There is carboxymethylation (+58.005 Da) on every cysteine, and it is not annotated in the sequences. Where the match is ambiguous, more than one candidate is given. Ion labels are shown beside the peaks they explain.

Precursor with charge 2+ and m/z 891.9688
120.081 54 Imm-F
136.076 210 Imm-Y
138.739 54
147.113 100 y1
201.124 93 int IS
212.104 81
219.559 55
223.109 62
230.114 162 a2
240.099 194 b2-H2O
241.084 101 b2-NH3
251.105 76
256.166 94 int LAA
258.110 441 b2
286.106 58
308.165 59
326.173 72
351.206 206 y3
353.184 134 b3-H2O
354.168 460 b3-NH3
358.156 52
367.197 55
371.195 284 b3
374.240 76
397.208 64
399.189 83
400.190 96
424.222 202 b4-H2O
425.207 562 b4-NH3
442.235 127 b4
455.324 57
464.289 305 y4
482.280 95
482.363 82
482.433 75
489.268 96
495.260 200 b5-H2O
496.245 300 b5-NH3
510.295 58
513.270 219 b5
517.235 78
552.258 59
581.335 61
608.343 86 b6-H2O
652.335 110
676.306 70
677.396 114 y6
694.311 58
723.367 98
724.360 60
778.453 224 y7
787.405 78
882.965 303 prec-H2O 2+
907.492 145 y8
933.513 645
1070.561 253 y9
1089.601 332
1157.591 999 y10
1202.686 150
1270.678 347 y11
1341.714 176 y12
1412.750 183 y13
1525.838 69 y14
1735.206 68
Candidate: QELAAISYETNVLGFK
Match confidence: near certain, 99%
Modified residues: none | Chemical formula: C81H127N19O26 | Monoisotopic mass: 1781.9200 Da | Precursor error: +1.7 ppm | Matched intensity: 69% | Bond coverage: 12 of 15 | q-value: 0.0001 | Species: Homo sapiens | Stretches of unproven order: Q1-E2, N11-V12, G14-F15
Probably mixed in: YSESLLGVPIAYDNIK (2+), giving 251.105 = b2, 374.240 = y3, 489.268 = y4, 652.335 = y5, 723.367 = y6, 933.513 = y8, 1089.601 = y10, 1202.686 = y11

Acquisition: Organism(s): Homo sapiens. BioID proximity labelling in immortalized human podocytes with BirA-tagged RhoA, Rac1 and Cdc42 baits. Baits cover wild-type, nucleotide-free and constitutively active forms to map interactors of each nucleotide state. Sample conditions: material: immortalized podocytes, streptavidin pulldown; treatment: BioID bait Rac1; genotype: wild type. The sample was digested using trypsin. The instrument used was Orbitrap Fusion.